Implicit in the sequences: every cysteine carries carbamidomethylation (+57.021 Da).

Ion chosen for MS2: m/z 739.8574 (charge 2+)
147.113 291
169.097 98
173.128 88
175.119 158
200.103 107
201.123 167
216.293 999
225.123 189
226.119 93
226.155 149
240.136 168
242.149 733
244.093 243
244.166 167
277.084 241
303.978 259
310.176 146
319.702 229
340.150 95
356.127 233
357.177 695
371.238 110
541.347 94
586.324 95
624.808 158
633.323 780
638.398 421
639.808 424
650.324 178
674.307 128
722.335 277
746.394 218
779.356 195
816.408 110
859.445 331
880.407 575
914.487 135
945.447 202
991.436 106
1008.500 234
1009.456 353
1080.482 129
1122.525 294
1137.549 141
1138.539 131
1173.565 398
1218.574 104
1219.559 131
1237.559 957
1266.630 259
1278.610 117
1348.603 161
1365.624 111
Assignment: IQDLETENM[Oxidation]ELK - firm, 99%
Modified residues: oxidation on M9
Molecular formula: C61H103N15O25S
Theoretical neutral mass: 1477.6970 Da
Mass error: +2.2 ppm
Matched intensity: 43%
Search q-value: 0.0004
Fragment assignments:
  147.113 y1
  225.123 b2-NH3
  242.149 b2
  340.150 b3-NH3
  357.177 b3
  650.324 y5
  674.307 y11-H2O^2
  779.356 y6
  816.408 y7-CH4SO
  880.407 y7
  945.447 y8-CH4SO
  991.436 y8-H2O
  1009.456 y8
  1122.525 y9
  1173.565 y10-CH4SO
  1219.559 y10-H2O
  1237.559 y10
  1348.603 y11-NH3
  1365.624 y11
Probable co-eluting peptide: EPM[Oxidation]EPEPKPEGSEEPAVPVR, charge 3, m/z 740.69; its peaks: y1 175.119, y3 371.238, y5 541.347, y6 638.398, y12 1266.630

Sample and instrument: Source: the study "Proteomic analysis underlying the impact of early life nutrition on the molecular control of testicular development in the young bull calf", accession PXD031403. The biological material was derived from Bos taurus. The sample: material: testes parenchyma. Proteolysis: trypsin. The instrument was Q Exactive, and the fragmentation method was HCD.